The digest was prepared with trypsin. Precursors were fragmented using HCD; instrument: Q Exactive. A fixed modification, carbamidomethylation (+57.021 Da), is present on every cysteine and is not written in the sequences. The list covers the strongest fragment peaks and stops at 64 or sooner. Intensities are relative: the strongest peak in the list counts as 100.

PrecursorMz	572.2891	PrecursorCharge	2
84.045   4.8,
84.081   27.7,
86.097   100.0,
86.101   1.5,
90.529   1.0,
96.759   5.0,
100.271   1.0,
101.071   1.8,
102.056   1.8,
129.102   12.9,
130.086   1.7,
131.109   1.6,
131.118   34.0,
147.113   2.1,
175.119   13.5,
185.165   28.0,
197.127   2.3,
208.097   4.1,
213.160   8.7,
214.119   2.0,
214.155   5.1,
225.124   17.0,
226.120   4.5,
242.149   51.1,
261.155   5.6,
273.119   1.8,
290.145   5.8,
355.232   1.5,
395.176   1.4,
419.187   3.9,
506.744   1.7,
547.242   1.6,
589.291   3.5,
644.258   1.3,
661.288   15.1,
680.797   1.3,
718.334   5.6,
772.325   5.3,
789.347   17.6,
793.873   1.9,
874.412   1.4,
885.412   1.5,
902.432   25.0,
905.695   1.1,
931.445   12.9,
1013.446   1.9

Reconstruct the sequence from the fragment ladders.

The precursor is at m/z 572.2891, its charge is 2+, and its neutral mass is 1142.564 Da.

The y-ion series, read from the C-terminus, with a start of 19.018 (water plus a proton):
y1 175.119: +156.101 = R
y2 290.145: +115.026 = D
y3 419.187: +129.042 = E
y4 547.242: +128.055 = Q
y5 661.288: +114.046 = N
y6 789.347: +128.059 = Q
y7 902.432: +113.085 = L/I
Step from the last y ion to MH+: 241.14 = a gap that could be L/I + Q

b ladder, read from the N-terminal end, beginning with a proton (1.007):
b2 242.149: +241.142 = a gap that could be L/I + Q
b3 355.232: +113.083 = L/I

Result: [241.142]LQNQEDR, incomplete where a mass is shown. Any L could be I.

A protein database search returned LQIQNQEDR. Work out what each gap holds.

241.142 = LQ (calculated 241.143)
Calculated mass 1142.568 Da; observed 1142.564 Da.

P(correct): 0.99
Peak assignments:
m/z 84.045: imm(E-H2O)
m/z 86.097: imm(L/I)
m/z 101.071: imm(Q)
m/z 102.056: imm(E)
m/z 175.119: y1
m/z 214.155: a2
m/z 225.124: b2-NH3
m/z 242.149: b2
m/z 273.119: y2-NH3
m/z 290.145: y2
m/z 355.232: b3
m/z 395.176: y6++
m/z 419.187: y3
m/z 506.744: y8-H2O++
m/z 547.242: y4
m/z 644.258: y5-NH3
m/z 661.288: y5
m/z 772.325: y6-NH3
m/z 789.347: y6
m/z 902.432: y7